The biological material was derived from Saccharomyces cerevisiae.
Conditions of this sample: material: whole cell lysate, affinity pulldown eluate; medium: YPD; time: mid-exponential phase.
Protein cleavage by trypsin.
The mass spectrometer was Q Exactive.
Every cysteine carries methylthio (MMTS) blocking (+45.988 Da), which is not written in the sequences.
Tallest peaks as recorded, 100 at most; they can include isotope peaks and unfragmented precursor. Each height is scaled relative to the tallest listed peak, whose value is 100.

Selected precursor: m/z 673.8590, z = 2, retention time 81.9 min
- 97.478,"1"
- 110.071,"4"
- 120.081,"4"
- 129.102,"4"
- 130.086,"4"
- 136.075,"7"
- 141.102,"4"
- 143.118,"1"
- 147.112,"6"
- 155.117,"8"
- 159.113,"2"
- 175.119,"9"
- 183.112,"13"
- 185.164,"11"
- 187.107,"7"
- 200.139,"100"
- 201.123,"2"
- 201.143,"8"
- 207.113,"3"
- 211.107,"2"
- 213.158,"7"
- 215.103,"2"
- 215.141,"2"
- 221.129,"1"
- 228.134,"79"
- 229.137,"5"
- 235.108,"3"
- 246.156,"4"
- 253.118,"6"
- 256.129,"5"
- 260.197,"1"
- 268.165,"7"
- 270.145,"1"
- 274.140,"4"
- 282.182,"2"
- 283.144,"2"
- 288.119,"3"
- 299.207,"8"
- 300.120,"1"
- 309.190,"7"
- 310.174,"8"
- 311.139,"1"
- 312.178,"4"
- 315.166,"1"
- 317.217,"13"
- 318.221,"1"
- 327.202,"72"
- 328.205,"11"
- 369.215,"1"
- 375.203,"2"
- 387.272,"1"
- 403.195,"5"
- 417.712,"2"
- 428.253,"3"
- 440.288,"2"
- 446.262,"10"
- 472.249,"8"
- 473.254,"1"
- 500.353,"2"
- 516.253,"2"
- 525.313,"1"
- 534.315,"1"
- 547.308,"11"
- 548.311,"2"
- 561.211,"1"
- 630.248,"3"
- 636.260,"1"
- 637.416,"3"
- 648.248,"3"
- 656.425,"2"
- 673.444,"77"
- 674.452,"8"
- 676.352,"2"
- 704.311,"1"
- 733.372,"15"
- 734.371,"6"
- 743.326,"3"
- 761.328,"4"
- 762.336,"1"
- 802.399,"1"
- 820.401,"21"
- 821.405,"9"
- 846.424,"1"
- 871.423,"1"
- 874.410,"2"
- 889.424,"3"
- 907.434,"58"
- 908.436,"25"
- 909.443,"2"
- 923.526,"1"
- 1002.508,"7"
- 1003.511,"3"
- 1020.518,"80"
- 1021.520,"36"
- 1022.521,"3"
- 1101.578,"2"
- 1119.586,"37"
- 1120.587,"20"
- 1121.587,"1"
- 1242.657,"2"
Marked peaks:
  147.112 y1 +K
  260.197 y2 +I
  317.217 y3 +G
  446.262 y4 +E
  547.308 y5 +T
  676.352 y6 +E
  733.372 y7 +G
  820.401 y8 +S
  907.434 y9 +S
  1020.518 y10 +L
  1119.586 y11 +V
  228.134 b2 +NL
  327.202 b3 +V
  440.288 b4 +L
  129.102 y1-H2O
  130.086 y1-NH3
  428.253 y4-H2O
  802.399 y8-H2O
  889.424 y9-H2O
  1002.508 y10-H2O
  1101.578 y11-H2O
  211.107 b2-NH3
  309.190 b3-H2O
  310.174 b3-NH3
  200.139 a2
  299.207 a3
  183.112 internal LS-H2O
  185.164 internal LV-CO
  201.123 internal LS
  213.158 internal LV
  288.119 internal GET
  201.143 a2 iso1
  229.137 b2 iso1
  318.221 y3 iso1
  328.205 b3 iso1
  548.311 y5 iso1
  734.371 y7 iso1
  821.405 y8 iso1
  908.436 y9 iso1
  909.443 y9 iso2
  1003.511 y10-H2O iso1
  1021.520 y10 iso1
  1022.521 y10 iso2
  1120.587 y11 iso1
  1121.587 y11 iso2
Candidate: NLVLSSGETEGIK (99%)
PTMs: none
Molecular formula: C57H99N15O22
Mass error: -4.1 ppm
From protein: Transcriptional activator of sulfur metabolism MET4 (MET4, P32389)
Species: Saccharomyces cerevisiae
Measured neutral mass: 1345.703 Da